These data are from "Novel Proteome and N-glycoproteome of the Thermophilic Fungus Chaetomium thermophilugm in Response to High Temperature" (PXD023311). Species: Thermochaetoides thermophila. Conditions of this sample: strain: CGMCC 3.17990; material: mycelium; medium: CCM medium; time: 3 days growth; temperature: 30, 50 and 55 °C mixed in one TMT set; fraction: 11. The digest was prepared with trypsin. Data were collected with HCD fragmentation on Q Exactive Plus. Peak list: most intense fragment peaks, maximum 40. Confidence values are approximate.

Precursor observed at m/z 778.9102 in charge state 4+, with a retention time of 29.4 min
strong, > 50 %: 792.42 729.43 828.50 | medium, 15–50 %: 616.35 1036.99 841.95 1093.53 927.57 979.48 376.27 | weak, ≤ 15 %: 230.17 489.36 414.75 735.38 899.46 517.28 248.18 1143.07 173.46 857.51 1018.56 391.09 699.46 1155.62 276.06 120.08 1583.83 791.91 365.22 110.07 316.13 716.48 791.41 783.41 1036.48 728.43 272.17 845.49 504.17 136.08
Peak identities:
m/z 272.17: y2
m/z 1018.56: y6
m/z 1155.62: y7
m/z 1583.83: y10
m/z 792.42: y10^2+
m/z 841.95: y11^2+
m/z 899.46: y12^2+
m/z 979.48: y13^2+
m/z 1036.99: y14^2+
m/z 1093.53: y15^2+
m/z 1143.07: y16^2+
m/z 517.28: b3
m/z 616.35: b4
m/z 729.43: b5
m/z 828.50: b6
m/z 927.57: b7
m/z 735.38: y9-NH3^2+
m/z 783.41: y10-H2O^2+
m/z 276.06: DC[Carbamidomethyl] internal
m/z 316.13: PW[Dioxidation] internal
m/z 391.09: DC[Carbamidomethyl]D internal
m/z 504.17: LDC[Carbamidomethyl]D internal
m/z 110.07: imm. H
m/z 230.17: tag ion
Candidate: [TMT6plex]-TADVIVVLDC[Carbamidomethyl]DVPW[Dioxidation]IHTQC[Carbamidomethyl]K[TMT6plex]PR - fairly high
Modifications: a TMT 6/10/11-plex tag on the N-terminus, carbamidomethylation on C10, dioxidation on W14, carbamidomethylation on C19 and a TMT 6/10/11-plex tag on K20
Formula: C131[13C]8H224N34[15N]2O40S2
Monoisotopic mass: 3111.6251 Da
Precursor error: -4.3 ppm
Share of listed intensity explained: 80%
Backbone bonds with an ion: 13 of 21
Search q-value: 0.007
Protein: Putative thiamin pyrophosphate binding protein (CTHT_0021400, G0S3I7)
Position in protein: 389-410
Order taken from the database: T1-D3, P13-I15, T17-K20, P21-R22